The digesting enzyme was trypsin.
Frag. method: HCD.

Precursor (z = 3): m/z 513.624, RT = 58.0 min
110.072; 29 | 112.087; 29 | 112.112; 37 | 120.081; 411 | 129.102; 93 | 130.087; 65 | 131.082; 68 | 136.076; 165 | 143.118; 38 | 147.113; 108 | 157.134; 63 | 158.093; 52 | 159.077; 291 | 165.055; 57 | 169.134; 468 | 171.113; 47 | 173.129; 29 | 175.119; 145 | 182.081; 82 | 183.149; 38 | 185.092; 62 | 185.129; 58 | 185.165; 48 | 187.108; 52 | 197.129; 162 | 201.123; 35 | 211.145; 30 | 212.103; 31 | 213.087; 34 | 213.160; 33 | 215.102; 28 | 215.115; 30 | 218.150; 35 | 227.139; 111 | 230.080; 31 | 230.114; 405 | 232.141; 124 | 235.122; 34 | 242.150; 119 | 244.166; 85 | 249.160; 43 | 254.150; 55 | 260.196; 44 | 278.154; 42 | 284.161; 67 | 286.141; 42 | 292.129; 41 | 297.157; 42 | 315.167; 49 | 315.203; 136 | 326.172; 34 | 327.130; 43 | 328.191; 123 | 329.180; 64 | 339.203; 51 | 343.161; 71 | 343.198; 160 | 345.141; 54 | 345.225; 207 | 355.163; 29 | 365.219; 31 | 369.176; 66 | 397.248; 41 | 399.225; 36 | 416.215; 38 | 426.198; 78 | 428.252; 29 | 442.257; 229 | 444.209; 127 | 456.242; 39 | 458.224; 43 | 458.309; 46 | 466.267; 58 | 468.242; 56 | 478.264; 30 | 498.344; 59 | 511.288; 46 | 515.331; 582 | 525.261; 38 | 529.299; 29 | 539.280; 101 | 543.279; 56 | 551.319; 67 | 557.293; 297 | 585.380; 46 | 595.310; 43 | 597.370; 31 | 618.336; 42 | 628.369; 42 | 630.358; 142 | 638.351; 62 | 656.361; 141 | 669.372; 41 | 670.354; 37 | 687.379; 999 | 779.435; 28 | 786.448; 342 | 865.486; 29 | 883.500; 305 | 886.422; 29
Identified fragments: y1 +R = 175.119, y2 +G = 232.141, y3 +L = 345.225, y4 +L = 458.309, y5 +G = 515.331, y6 +D = 630.358, y7 +G = 687.379, y8 +V = 786.448, y9 +P = 883.500, y9^2+ = 442.257, b2 +TG = 159.077, b3 +A = 230.114, b4 +I = 343.198, b6 +VD = 557.293, b7 +V = 656.361, y1-NH3 = 158.093, y2-NH3 = 215.115, y7-H2O = 669.372, y7-NH3 = 670.354, y9-H2O = 865.486, b3-H2O = 212.103, b6-H2O = 539.280, b7-H2O = 638.351, a2 = 131.082, a4 = 315.203, a6 = 529.299, a7 = 628.369, internal GL-CO = 143.118, internal AI-CO = 157.134, internal VP-CO = 169.134, internal GL = 171.113, internal AI = 185.129, internal IV-CO = 185.165, internal VD-CO = 187.108, internal VP = 197.129, internal IV = 213.160, internal VD = 215.102, internal GAI = 242.150, internal PVG = 254.150, internal DGL = 286.141, internal GDGL = 343.161, internal PVGD = 369.176, internal AIVD = 399.225, internal PVGDG = 426.198, imm(R-NH3) = 112.087
Peptide: TGAIVDVPVGDGLLGR (99%)
Theoretical neutral mass: 1537.8464 Da | Share of listed intensity explained: 67%